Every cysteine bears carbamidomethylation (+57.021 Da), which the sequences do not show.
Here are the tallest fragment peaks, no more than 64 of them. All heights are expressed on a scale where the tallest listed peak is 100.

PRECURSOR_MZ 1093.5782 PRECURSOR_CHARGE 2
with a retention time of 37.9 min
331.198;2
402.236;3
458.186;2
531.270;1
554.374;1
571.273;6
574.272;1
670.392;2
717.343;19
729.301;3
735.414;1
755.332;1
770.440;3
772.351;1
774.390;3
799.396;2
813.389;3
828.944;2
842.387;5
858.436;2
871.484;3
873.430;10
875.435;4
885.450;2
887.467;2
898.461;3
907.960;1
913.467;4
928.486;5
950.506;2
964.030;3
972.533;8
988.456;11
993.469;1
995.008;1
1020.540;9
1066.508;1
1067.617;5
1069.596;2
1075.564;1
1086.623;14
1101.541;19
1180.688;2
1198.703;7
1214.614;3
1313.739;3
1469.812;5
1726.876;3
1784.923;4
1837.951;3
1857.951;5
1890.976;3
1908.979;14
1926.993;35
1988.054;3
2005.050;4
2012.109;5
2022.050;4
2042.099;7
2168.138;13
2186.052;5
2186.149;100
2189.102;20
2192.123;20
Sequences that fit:
* VVINKDTTTIIDGVGEEAAIQ: 99%
Molecular formula: C94H160N24O35 | Monoisotopic mass: 2185.1478 Da | Mass error: -2.7 ppm | Matched intensity: 65% | Protein: Chaperonin GroEL (groEL, P0A6F7) | Protein's organism: Escherichia coli | Neutral mass: 2185.142 Da
Ion assignments:
* 331.198 = y3
* 402.236 = y4
* 531.270 = y5
* 554.374 = b5
* 717.343 = y7
* 735.414 = b14²⁺
* 770.440 = b7
* 799.396 = y8-NH3
* 871.484 = b8
* 873.430 = y9
* 928.486 = b18²⁺
* 972.533 = b9
* 988.456 = y10
* 1020.540 = b20²⁺
* 1067.617 = b10-H2O
* 1101.541 = y11
* 1180.688 = b11-H2O
* 1198.703 = b11
* 1214.614 = y12
* 1313.739 = b12
* 1469.812 = b14
* 1784.923 = b17
* 1837.951 = b18-H2O
* 1908.979 = b19-H2O
* 1926.993 = b19
* 1988.054 = y19
* 2022.050 = b20-H2O
* 2186.149 = p

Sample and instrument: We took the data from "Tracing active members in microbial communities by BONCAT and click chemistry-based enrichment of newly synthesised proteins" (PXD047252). The study's record names Saccharomyces cerevisiae and Escherichia coli str. K-12 substr. W3110. Sample conditions: extract: newly synthesised protein eluate (amino acid-blocked streptavidin beads). Proteins were subjected to digestion with trypsin. Source instrument: Bruker Daltonics timsTOF series.